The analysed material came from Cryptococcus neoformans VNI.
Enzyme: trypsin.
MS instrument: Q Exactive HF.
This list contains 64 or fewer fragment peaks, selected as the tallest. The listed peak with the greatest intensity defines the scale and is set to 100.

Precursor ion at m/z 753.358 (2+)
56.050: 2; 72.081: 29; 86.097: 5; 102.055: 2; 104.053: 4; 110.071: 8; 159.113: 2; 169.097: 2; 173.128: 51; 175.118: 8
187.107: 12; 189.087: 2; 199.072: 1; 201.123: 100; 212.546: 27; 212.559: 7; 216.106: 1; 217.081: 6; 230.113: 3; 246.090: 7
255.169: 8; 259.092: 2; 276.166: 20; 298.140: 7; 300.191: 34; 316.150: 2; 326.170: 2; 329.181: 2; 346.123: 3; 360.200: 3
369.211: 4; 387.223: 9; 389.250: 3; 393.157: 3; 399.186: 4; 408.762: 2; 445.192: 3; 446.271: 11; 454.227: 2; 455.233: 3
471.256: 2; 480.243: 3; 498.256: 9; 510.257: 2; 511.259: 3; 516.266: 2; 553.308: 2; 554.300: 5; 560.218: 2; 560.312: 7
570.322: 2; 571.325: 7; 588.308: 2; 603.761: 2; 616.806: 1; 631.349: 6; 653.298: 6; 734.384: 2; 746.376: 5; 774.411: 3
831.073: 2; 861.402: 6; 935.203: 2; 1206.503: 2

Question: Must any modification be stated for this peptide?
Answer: No, nothing to report.

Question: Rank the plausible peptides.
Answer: SIVSEEDDANGITR
Confidence: near certain

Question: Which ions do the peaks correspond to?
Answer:
201.123 b2
173.128 a2
300.191 b3
72.081 Imm-V
276.166 y2
187.107 int. VS
446.271 y4
387.223 b4
498.256 b5-H2O
175.118 y1
560.312 y5
298.140 int. VSE-H2O
653.298 y12++
631.349 y6
217.081 int. SE
861.402 y8
86.097 Imm-L/I
746.376 y7
369.211 b4-H2O
346.123 int. SEE
445.192 int. VSEE
389.250 y3
259.092 int. EE
516.266 b5
159.113 int. VS-CO
189.087 int. SE-CO
102.055 Imm-E
169.097 int. VS-H2O
316.150 int. VSE
603.761 y11++
199.072 int. SE-H2O
Probably co-isolated: MNFSHGSYEYHQSVIDNAR/3 at m/z 752.34, with b2 246.090, y3 360.200, b3 393.157, y5 588.308, y7 774.411